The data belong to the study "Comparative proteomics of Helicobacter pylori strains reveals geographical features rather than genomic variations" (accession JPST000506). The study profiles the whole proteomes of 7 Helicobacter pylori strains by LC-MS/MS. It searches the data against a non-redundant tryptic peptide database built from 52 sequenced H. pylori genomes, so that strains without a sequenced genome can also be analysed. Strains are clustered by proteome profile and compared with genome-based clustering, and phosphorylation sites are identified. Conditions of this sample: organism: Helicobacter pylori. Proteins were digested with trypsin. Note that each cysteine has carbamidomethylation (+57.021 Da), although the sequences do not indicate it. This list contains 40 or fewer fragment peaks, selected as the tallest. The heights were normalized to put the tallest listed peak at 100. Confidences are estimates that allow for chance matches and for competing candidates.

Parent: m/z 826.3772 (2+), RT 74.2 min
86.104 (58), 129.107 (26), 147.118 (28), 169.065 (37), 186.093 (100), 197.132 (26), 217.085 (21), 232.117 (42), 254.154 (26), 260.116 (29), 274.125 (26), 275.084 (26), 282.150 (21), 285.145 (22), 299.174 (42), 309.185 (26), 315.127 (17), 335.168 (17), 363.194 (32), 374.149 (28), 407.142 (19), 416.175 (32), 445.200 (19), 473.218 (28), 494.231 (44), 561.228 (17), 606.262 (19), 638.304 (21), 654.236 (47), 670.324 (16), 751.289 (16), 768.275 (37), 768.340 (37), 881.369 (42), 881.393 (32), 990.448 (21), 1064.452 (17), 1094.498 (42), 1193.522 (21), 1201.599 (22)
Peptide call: GQICVNVLNCMSEK (near certain, 99%)
Monoisotopic mass: 1650.7528 Da
Explained intensity: 52%
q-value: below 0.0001
Measured neutral mass: 1650.740 Da
Order not shown by the fragments: G1-Q2, N6-V7, S12-E13
Peak annotations:
86.104 58 none
129.107 26 none
147.118 28 y(1)+
169.065 37 b(2)-NH3+
186.093 100 b(2)+
197.132 26 none
217.085 21 int(SE)
232.117 42 none
254.154 26 none
260.116 29 none
274.125 26 int(IC)
275.084 26 int(NC)
282.150 21 b(3)-NH3+
285.145 22 none
299.174 42 b(3)+
309.185 26 none
315.127 17 none
335.168 17 none
363.194 32 y(3)+
374.149 28 int(CVN)
407.142 19 none
416.175 32 none
445.200 19 none
473.218 28 int(CVNV)
494.231 44 y(4)+
561.228 17 none
606.262 19 none
638.304 21 none
654.236 47 y(5)+
670.324 16 none
751.289 16 y(6)-NH3+
768.275 37 y(6)+
768.340 37 none
881.369 42 none
881.393 32 y(7)+
990.448 21 none
1064.452 17 none
1094.498 42 y(9)+
1193.522 21 y(10)+
1201.599 22 none